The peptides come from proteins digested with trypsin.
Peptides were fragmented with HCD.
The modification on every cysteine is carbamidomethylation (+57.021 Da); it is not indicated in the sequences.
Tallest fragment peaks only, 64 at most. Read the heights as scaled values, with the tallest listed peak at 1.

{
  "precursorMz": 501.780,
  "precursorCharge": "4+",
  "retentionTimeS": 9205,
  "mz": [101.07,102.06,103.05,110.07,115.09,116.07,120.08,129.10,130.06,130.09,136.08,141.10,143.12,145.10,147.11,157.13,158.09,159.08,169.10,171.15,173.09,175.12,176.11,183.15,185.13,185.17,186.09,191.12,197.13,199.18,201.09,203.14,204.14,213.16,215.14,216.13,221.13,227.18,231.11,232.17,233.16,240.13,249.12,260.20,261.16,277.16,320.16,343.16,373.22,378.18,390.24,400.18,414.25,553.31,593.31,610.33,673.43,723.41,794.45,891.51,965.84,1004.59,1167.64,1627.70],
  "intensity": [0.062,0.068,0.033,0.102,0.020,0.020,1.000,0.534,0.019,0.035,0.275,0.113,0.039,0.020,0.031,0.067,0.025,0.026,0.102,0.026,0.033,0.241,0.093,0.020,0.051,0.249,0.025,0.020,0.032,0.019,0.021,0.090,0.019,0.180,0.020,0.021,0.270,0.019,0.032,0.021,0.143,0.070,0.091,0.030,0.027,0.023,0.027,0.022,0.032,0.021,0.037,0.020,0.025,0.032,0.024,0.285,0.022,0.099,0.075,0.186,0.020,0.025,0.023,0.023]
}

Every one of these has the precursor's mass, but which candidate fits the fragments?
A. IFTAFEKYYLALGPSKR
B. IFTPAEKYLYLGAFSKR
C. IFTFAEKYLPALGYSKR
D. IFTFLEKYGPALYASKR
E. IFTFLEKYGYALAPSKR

C

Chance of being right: 99%
Peak identities: imm E at 102.06, imm F at 120.08, imm Y at 136.08, int(PA-CO) at 141.10, int(AL-CO) at 157.13, y1-NH3+ at 158.09, int(PA) at 169.10, int(AE-CO) at 173.09, y1+ at 175.12, int(AL) at 185.13, int(AE) at 201.09, int(SK) at 216.13, int(FT-CO) at 221.13, int(FT-H2O) at 231.11, a2+ at 233.16, int(FT) at 249.12, b2+ at 261.16, y4++ at 277.16, int(TFA) at 320.16, y3-NH3+ at 373.22, y3+ at 390.24, y4+ at 553.31, y5-NH3+ at 593.31, y5+ at 610.33, y6+ at 723.41, y7+ at 794.45, y8+ at 891.51, y9+ at 1004.59, y10+ at 1167.64